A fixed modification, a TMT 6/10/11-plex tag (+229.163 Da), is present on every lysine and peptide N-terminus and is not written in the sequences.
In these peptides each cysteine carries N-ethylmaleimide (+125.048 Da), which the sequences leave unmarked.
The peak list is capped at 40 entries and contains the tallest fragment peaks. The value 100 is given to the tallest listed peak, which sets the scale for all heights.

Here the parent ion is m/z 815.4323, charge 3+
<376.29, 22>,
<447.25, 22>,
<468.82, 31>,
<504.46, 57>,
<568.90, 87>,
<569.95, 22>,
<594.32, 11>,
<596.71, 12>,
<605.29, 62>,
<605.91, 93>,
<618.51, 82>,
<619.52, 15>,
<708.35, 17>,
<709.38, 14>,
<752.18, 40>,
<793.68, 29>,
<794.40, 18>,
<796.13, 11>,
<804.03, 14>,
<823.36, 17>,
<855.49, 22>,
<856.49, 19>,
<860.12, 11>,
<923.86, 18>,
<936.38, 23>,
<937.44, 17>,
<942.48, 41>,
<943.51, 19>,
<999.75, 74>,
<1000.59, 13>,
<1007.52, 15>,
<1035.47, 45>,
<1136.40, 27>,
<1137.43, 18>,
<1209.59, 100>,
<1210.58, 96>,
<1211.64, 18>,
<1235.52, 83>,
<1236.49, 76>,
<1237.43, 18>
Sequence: SM[Oxidation]MNGGLAEVPGLSFNFAK, probability 60%; SMM[Oxidation]NGGLAEVPGLSFNFAK, probability 40%
The doubt is over which residue is modified.
Source protein: Peroxisomal multifunctional enzyme type 2 (Hsd17b4, P51660)
Protein's organism: Mus musculus
Measured neutral mass: 2443.275 Da
Peak identities, taking the likeliest candidate:
376.29: y1
447.25: y2
594.32: y3
708.35: y4
855.49: y5
942.48: y6
1209.59: y9
605.29: y9++
823.36: b6
936.38: b7
468.82: b7++
1007.52: b8
1136.40: b9
568.90: b9++
1235.52: b10
618.51: b10++
752.18: b13++
999.75: b17++
1035.47: b18++
937.44: b7 M+1
943.51: y6 M+1
1137.43: b9 M+1
1210.58: y9 M+1
1236.49: b10 M+1

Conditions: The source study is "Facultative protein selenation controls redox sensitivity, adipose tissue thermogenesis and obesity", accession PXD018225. Derived from Mus musculus. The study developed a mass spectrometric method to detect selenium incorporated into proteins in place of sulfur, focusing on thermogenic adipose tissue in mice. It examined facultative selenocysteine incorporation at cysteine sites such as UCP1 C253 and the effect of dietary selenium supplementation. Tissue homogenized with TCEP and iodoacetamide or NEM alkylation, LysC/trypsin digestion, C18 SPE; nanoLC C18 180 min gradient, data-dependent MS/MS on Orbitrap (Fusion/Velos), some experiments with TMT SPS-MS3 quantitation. Proteins were digested with trypsin. Recorded with CID fragmentation (instrument: LTQ Orbitrap Velos). MS2 resolution: low (0.5 m/z tolerance).